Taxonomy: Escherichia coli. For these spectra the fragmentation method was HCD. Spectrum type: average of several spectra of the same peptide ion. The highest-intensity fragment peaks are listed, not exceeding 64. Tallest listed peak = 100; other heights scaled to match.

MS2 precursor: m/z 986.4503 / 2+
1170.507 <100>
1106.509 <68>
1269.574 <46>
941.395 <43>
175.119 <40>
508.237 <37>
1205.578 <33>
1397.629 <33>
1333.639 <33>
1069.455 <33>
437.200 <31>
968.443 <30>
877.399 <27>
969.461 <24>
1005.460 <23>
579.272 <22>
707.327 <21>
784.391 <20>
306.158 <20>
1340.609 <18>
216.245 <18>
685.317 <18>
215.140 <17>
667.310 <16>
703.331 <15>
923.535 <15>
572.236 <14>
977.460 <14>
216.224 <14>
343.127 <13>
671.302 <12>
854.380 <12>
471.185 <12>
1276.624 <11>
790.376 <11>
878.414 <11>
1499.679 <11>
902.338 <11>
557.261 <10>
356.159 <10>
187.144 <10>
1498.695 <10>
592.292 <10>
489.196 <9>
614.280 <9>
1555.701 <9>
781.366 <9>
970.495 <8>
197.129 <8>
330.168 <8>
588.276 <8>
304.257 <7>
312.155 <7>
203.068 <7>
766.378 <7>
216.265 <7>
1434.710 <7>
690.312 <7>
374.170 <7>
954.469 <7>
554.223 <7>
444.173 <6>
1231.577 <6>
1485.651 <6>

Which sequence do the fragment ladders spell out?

The precursor appears at m/z 986.4503 with charge 2+; its neutral mass is 1970.886 Da.

We read the y series from the C-terminus, starting from water plus a proton (19.018):
y1 175.119: +156.101 = R
y2 306.158: +131.039 = M
y3 437.200: +131.042 = M
y4 508.237: +71.037 = A
y5 579.272: +71.035 = A
y6 707.327: +128.055 = Q
y7 854.380: +147.053 = M(+15.99)
y8 941.395: +87.015 = S
y9 1069.455: +128.060 = Q
y10 1170.507: +101.052 = T
y11 1269.574: +99.067 = V
y12 1340.609: +71.035 = A
y13 1397.629: +57.020 = G
y14 1498.695: +101.066 = T
y15 1555.701: +57.006 = G
Step from the last y ion to MH+: 416.19 = a stretch that the mass alone does not identify

b series from the N-terminal end, starting value H+ (1.007):
b2 215.140: +214.133 = a gap consistent with L/I + T
b3 330.168: +115.028 = D
b 703.331: +373.163 = a stretch that the mass alone does not identify

The complement of y 1555.701 lies 87.03 from b 330.168: S

Sequence with mass gaps: [214.133]DSGTGAVTQSM[Oxidation]QAAMMR.

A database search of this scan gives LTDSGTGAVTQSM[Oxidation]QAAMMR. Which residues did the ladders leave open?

LT weighs 214.132, for the gap of 214.133.
Whole peptide: calculated 1970.886 Da, measured 1970.886.

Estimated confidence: 99%
Peak assignments: 175.119 y1, 187.144 a2, 197.129 b2-H2O, 203.068 DS internal, 215.140 b2, 306.158 y2, 312.155 b3-H2O, 330.168 b3, 437.200 y3, 508.237 y4, 557.261 b6-H2O, 579.272 y5, 614.280 b7-H2O, 685.317 b8-H2O, 690.312 y6-NH3, 703.331 b8, 707.327 y6, 784.391 b9-H2O, 790.376 y7-CH4SO, 854.380 y7, 877.399 y8-CH4SO, 878.414 y8-CH4SO iso1, 941.395 y8, 977.460 precursor-H2O²⁺, 1005.460 y9-CH4SO, 1069.455 y9, 1106.509 y10-CH4SO, 1170.507 y10, 1205.578 y11-CH4SO, 1269.574 y11, 1276.624 y12-CH4SO, 1333.639 y13-CH4SO, 1340.609 y12, 1397.629 y13, 1498.695 y14, 1499.679 y14 iso1, 1555.701 y15